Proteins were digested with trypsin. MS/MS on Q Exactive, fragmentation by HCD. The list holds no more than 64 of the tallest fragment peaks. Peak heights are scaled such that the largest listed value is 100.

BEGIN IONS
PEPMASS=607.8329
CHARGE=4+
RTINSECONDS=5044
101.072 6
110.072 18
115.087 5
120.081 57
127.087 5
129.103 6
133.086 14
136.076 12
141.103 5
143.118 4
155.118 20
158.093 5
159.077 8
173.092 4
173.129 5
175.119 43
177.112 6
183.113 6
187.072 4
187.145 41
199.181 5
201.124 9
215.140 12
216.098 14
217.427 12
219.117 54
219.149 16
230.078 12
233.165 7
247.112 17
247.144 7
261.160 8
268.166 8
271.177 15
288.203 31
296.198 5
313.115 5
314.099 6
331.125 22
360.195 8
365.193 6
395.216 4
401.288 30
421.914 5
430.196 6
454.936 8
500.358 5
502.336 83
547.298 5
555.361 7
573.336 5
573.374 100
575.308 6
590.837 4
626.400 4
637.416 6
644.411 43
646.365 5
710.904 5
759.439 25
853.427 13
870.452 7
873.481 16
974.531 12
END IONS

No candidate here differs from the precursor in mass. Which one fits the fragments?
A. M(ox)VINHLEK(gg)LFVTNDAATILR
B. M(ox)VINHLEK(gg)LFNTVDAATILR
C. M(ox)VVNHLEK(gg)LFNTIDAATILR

Answer: A
Tally of matched b and y ions: 12 for A, 10 for B and 8 for C.

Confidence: 0.99
Peak identities: 573.374: y5; 502.336: y4; 120.081: immonium F; 219.117: a2; 175.119: y1; 644.411: y6; 187.145: internal TI-CO; 288.203: y2; 401.288: y3; 759.439: y7; 331.125: internal TND; 110.072: immonium H; 247.112: b2; 873.481: y8; 219.149: internal FV-CO; 271.177: y2-NH3; 216.098: internal TN; 853.427: b7; 974.531: y9; 215.140: internal TI; 230.078: internal ND; 201.124: internal VT; 360.195: b3; 159.077: internal DA-CO; 261.160: internal LF; 233.165: internal LF-CO; 247.144: internal FV; 555.361: y5-H2O; 365.193: internal INH; 183.113: b2-CH4SO; 430.196: internal VTND; 173.129: internal VT-CO; 296.198: b3-CH4SO; 547.298: b5-CH4SO; 313.115: internal TND-H2O; 158.093: y1-NH3; 173.092: internal AT; 626.400: y6-H2O; 187.072: internal DA